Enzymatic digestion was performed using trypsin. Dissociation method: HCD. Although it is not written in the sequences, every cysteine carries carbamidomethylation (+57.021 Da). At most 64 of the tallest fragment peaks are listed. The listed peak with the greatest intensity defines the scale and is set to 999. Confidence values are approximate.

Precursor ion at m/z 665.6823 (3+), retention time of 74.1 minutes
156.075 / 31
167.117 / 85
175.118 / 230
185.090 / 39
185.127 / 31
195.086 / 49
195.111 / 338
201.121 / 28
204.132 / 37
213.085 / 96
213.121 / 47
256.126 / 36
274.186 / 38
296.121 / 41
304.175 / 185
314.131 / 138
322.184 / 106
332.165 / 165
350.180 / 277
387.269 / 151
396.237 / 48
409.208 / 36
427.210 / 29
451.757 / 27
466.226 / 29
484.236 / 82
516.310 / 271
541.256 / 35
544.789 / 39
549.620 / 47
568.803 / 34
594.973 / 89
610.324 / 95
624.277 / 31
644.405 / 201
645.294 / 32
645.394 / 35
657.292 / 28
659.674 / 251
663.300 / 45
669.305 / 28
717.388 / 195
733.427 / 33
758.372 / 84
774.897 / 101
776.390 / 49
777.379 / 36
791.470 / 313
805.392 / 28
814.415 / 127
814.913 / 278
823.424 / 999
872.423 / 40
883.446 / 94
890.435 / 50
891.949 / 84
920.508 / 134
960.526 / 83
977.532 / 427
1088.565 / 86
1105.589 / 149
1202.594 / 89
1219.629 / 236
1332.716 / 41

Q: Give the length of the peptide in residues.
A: 17 amino acid residues.

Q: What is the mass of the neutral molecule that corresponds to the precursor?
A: 1994.025 Da. Working: subtract the proton mass 1.00728 from the m/z, then multiply by 3.

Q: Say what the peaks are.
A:
175.118,y(1) +R
274.186,y(2) +V
387.269,y(3) +L
516.310,y(4) +E
644.405,y(5) +K
791.470,y(6) +F
396.237,y(6)++
920.508,y(7) +E
977.532,y(8) +G
1105.589,y(9) +Q
1219.629,y(10) +N
610.324,y(10)++
1332.716,y(11) +L
717.388,y(12)++ +T
774.897,y(13)++ +D
823.424,y(14)++ +P
891.949,y(15)++ +H
594.973,y(15)+++
213.121,b(2) +[+42.0106]-LG
350.180,b(3) +H
663.300,b(6) +PDT
776.390,b(7) +L
890.435,b(8) +N
451.757,y(7)-H2O++
1088.565,y(9)-NH3
544.789,y(9)-NH3++
1202.594,y(10)-NH3
814.415,y(14)-H2O++
814.913,y(14)-NH3++
883.446,y(15)-NH3++
195.111,b(2)-H2O
332.165,b(3)-H2O
645.294,b(6)-H2O
758.372,b(7)-H2O
872.423,b(8)-H2O
185.127,a(2)
322.184,a(3)
659.674,p-H2O+++
185.090,internal PD-CO
195.086,internal GH
213.085,internal PD
296.121,internal PDT-H2O
314.131,internal PDT
541.256,internal PDTLN

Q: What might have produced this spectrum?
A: [+42.0106]-LGHPDTLNQGEFKELVR
Confidence: very strong, 99%